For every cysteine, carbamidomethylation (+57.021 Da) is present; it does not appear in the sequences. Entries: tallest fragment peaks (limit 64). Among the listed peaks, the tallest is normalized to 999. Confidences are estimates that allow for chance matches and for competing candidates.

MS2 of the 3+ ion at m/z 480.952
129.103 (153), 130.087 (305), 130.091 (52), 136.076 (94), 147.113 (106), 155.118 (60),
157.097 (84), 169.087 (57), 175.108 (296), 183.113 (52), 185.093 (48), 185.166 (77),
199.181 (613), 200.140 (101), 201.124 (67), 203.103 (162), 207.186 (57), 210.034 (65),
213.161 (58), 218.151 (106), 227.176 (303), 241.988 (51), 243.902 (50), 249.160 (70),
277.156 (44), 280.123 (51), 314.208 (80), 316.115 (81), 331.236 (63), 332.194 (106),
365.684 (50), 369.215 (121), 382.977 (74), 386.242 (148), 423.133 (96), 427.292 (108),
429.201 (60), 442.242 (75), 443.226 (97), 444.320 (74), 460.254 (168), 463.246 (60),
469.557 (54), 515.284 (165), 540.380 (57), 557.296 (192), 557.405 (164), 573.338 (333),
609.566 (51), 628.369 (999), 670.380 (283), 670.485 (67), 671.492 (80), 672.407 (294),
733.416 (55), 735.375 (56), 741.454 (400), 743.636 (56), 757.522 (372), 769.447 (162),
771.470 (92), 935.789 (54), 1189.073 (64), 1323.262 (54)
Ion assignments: 129.103 y(1)-18 | 130.087 y(1)-17 | 147.113 y(1) | 200.140 y(2)-18 | 201.124 y(2)-17 | 218.151 y(2) | 316.115 int DEA | 332.194 y(3) | 386.242 y(7)^2 | 429.201 int IDEA | 442.242 y(4)-18 | 443.226 y(4)-17 | 460.254 y(4) | 557.296 b(5) | 573.338 y(5) | 670.380 b(6) | 672.407 y(6) | 741.454 a(7) | 769.447 b(7) | 771.470 y(7)
Rank 1: KIDEALVVLQNAK
Posterior probability: 0.99
Calculated mass: 1439.8348 Da
Cleavages seen: 8 of 12
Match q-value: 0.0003
Organism: Plasmodium berghei
Neutral mass: 1439.834 Da
Probably co-isolated: TTSIIIIAK, charge 2, m/z 480.31; its peaks: 203.103 b(2) | 331.236 y(3) | 444.320 y(4) | 557.405 y(5) | 670.485 y(6) | 757.522 y(7)

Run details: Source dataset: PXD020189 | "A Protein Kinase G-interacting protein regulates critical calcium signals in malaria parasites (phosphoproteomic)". The sample material stems from Plasmodium berghei ANKA. Recorded for this sample: strain: ANKA. Peptides were generated by digestion with trypsin. Instrument = Orbitrap Fusion Lumos.